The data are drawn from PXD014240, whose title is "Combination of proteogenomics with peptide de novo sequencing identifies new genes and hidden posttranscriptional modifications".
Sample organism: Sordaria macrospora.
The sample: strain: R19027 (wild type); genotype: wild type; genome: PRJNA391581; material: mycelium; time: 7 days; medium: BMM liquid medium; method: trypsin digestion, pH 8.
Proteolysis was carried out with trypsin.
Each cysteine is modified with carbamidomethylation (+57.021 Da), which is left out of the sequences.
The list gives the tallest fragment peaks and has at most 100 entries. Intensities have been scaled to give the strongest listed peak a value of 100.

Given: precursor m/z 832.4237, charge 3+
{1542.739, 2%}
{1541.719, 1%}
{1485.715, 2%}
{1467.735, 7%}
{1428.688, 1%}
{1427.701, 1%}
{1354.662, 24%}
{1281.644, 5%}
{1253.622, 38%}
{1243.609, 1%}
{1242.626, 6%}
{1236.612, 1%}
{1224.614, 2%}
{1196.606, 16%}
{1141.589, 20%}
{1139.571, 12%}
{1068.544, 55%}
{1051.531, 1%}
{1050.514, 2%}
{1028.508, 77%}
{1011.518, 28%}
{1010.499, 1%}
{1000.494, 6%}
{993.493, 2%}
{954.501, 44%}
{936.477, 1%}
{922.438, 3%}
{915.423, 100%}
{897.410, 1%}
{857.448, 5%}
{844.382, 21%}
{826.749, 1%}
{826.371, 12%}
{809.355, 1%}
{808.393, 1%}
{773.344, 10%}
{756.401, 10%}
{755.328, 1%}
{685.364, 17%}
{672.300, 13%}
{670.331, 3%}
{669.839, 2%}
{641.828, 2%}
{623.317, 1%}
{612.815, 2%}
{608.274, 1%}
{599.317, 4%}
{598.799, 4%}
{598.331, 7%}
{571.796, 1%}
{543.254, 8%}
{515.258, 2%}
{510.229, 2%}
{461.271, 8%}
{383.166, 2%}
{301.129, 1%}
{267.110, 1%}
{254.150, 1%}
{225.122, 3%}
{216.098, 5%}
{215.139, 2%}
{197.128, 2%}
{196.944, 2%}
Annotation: a2 (215.139), TGG internal (216.098), b2-H2O (225.122), HE internal (267.110), YH internal (301.129), y5 (461.271), a4 (515.258), b4 (543.254), y6 (598.331), y14++ (598.799), b11-H2O++ (612.815), b13-H2O++ (669.839), b5 (672.300), y7 (685.364), b6-H2O (755.328), y8 (756.401), b6 (773.344), b7-H2O (826.371), parent-NH3+++ (826.749), b7 (844.382), y9 (857.448), b8-H2O (897.410), b8 (915.423), y10-H2O (936.477), y10 (954.501), b9-H2O (1010.499), y11 (1011.518), b9 (1028.508), y12-NH3 (1051.531), y12 (1068.544), y13 (1139.571), b10 (1141.589), y14 (1196.606), b11-H2O (1224.614), y15-NH3 (1236.612), b11 (1242.626), y15 (1253.622), b12-H2O (1281.644), y16 (1354.662), b14 (1427.701), y17 (1467.735)
Sequence: (+42.01)-SLYHETAAILTGGAGGPTASHGGSLK
Reliability: secure
Mods: acetylation on the N-terminus | Mass error: +1.6 ppm | Explained intensity: 93% | Observed mass: 2494.249 Da